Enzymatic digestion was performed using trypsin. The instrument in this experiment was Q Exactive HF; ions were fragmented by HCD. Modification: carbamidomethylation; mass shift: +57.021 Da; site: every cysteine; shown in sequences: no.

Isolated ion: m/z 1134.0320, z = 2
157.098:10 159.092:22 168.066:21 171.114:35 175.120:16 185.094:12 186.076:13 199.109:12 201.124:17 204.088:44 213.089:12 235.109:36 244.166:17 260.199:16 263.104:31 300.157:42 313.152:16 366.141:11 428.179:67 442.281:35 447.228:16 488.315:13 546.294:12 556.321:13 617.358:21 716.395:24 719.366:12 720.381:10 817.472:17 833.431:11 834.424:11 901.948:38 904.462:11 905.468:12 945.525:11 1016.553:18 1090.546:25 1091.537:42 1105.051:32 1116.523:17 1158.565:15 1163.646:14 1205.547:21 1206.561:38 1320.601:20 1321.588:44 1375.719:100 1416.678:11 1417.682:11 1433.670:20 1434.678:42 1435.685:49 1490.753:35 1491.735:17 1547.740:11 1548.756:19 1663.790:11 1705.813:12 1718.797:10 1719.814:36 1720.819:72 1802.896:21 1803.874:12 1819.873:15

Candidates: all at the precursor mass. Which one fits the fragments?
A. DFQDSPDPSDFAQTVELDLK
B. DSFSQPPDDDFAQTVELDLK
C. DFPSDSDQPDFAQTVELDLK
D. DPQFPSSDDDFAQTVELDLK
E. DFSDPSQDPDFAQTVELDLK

(E)
Count of matched b and y ions: 8 for A, 7 for B, 10 for C, 8 for D and 13 for E.

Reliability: 99%
Assigned peaks:
  1375.72 y(12)
  428.18 int. DPSQ
  901.95 y(16)++
  235.11 a(2)
  1490.75 y(13)
  263.10 b(2)
  1802.90 y(16)
  617.36 y(5)
  1016.55 y(9)
  817.47 y(7)
  260.20 y(2)
  313.15 int. PSQ
  1163.65 y(10)
  488.32 y(4)
  1705.81 y(15)
  945.53 y(8)